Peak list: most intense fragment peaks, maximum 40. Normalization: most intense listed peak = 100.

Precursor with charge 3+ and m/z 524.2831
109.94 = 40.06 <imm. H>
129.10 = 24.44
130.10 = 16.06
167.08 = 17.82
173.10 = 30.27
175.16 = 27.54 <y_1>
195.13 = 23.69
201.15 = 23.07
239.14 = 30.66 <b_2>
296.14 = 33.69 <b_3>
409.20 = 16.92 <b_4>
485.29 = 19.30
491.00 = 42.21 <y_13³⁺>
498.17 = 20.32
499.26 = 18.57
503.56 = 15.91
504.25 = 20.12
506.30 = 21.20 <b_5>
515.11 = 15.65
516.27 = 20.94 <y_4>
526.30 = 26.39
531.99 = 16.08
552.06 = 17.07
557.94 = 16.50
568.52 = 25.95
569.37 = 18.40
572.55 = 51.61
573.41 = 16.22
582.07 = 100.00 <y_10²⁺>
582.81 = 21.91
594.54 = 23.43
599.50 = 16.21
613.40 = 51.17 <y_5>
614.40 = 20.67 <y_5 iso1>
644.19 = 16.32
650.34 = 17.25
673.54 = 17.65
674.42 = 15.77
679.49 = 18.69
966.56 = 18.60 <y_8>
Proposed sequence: THGIPVTDHPVIER 99%
Elemental formula: C69H111N21O21 | Precursor error: +0.7 ppm | Bond coverage: 9 of 13 | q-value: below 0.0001 | Neutral mass: 1569.827 Da

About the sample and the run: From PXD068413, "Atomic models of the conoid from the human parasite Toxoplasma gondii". Species of origin: Toxoplasma gondii. Cryo-EM structures of the Toxoplasma gondii conoid complexes were determined and conoid proteins identified. Proteomics of isolated conoid preparations (gel-separated, pooled sections) supported protein identification; a single run is deposited. Cleavage enzyme: trypsin. Instrument for these spectra: Orbitrap Eclipse. Fragment tolerance: 0.5 m/z.